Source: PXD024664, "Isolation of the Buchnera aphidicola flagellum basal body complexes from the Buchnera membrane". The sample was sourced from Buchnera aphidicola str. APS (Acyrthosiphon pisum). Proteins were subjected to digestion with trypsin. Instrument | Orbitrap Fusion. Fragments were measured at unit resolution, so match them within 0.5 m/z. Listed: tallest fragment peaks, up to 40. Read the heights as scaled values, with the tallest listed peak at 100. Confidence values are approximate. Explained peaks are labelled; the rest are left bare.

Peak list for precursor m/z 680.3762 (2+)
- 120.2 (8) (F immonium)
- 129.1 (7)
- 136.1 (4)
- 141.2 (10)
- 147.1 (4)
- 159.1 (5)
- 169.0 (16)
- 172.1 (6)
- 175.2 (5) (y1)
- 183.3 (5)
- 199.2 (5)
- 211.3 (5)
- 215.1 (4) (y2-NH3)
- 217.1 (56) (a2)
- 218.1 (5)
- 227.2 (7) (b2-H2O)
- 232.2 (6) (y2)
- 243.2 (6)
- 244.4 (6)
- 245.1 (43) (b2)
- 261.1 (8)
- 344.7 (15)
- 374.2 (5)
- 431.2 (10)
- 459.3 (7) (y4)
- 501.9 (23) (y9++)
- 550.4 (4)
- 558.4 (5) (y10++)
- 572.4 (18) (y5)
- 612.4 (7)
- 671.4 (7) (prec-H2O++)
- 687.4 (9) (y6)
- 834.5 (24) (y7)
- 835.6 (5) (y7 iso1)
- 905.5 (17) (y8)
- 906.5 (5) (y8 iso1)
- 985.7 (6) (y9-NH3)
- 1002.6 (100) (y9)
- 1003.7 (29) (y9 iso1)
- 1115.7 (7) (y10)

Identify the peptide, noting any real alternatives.
MIIPAFDLINGR
Confidence: 99%

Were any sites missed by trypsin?
It has none.